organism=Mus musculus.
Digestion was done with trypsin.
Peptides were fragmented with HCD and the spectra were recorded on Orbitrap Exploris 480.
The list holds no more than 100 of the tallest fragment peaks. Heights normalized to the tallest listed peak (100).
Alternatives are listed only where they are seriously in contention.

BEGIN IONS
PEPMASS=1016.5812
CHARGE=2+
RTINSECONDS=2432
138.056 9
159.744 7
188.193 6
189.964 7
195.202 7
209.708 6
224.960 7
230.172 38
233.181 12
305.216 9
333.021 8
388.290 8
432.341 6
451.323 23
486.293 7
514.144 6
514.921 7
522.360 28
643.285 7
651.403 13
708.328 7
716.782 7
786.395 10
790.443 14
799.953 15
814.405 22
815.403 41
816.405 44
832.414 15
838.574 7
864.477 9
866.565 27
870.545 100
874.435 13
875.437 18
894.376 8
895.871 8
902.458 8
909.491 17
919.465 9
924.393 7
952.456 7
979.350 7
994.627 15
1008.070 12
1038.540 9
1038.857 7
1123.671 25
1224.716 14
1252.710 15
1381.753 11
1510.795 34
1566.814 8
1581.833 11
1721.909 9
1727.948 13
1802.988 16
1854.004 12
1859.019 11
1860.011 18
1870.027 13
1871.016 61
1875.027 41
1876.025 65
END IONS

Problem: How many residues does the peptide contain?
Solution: 9 residues.

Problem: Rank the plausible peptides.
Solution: {"[TMTpro]-EK[TMTpro]QEEEEAK[TMTpro]": 0.99}

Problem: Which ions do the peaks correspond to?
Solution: 451.323 -> y1; 522.360 -> y2; 651.403 -> y3; 909.491 -> y5; 1038.540 -> y6; 799.953 -> y8 2+; 866.565 -> b2; 994.627 -> b3; 1123.671 -> b4; 1252.710 -> b5; 1381.753 -> b6; 1510.795 -> b7; 1581.833 -> b8; 838.574 -> a2; 1224.716 -> a5; 1008.070 -> prec-NH3 2+; 305.216 -> tag ion

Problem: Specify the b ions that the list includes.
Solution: b2, b3, b4, b5, b6, b7 and b8.

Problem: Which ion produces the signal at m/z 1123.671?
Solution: m/z: 1123.671 | Ion: b4 | Description: the first 4 residues (EKQE), charge 1+